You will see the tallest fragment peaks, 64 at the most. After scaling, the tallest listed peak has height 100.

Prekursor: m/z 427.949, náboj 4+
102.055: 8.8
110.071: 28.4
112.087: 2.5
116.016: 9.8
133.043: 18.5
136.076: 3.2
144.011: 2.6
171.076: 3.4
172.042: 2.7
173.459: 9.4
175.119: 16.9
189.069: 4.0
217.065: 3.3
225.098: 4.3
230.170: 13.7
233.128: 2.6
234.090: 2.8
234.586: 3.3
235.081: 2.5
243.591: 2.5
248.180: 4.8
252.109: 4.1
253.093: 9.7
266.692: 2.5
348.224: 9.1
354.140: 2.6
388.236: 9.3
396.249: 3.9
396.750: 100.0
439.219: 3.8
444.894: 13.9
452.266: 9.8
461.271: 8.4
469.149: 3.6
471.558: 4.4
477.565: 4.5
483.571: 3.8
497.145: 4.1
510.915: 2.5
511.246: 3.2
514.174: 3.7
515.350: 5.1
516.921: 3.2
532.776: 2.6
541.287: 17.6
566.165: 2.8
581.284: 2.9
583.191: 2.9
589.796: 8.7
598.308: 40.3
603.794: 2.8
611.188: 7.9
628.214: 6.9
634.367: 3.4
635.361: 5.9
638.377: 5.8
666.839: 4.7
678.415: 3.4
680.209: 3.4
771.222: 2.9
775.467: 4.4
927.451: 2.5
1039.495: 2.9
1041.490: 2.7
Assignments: 175.119 (y1 +R), 266.692 (y2(2+) +K[+229.1629]), 348.224 (y3(2+) +Y), 396.750 (y4(2+) +P), 461.271 (y5(2+) +E), 541.287 (y6(2+) +C[+57.0215]), 598.308 (y7(2+) +N), 666.839 (y8(2+) +H), 444.894 (y8(3+)), 516.921 (y10(3+) +TD), 514.174 (b4), 628.214 (b5 +N), 515.350 (y2-NH3), 678.415 (y3-NH3), 775.467 (y4-NH3), 388.236 (y4-NH3(2+)), 452.266 (y5-H2O(2+)), 532.776 (y6-NH3(2+)), 589.796 (y7-NH3(2+)), 611.188 (b5-NH3), 771.222 (b6-NH3), 133.043 (a1), 234.090 (a2), 225.098 (int DH-CO), 252.109 (int HN), 253.093 (int DH), 354.140 (int TDH), 102.055 (Imm-E), 110.071 (Imm-H), 112.087 (Imm-R-NH3), 136.076 (Imm-Y), 230.170 (cleaved tag)
Interpretation: C[+57.0215]TDHNC[+57.0215]EPYK[+229.1629]R
Conf.: 99%
Modified residues: carbamidomethylation on C1, carbamidomethylation on C6 and a TMT 6/10/11-plex tag on K10
Monoisotopic mass: 1707.7660 Da
Matched intensity: 76%
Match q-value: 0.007
Protein match: Zona pellucida-binding protein 1 (ZPBP, Q9BS86)
Protein positions: 248-258
Taxon: Homo sapiens
Observed mass: 1707.767 Da

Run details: Taxon: Homo sapiens. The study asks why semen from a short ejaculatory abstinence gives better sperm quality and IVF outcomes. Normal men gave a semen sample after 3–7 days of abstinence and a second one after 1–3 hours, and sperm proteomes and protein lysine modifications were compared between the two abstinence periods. Experimental condition: material: sperm from semen; clinical group: normal. Proteins were subjected to digestion with trypsin. The peptide ions were fragmented by HCD; the mass spectrometer was Orbitrap Fusion.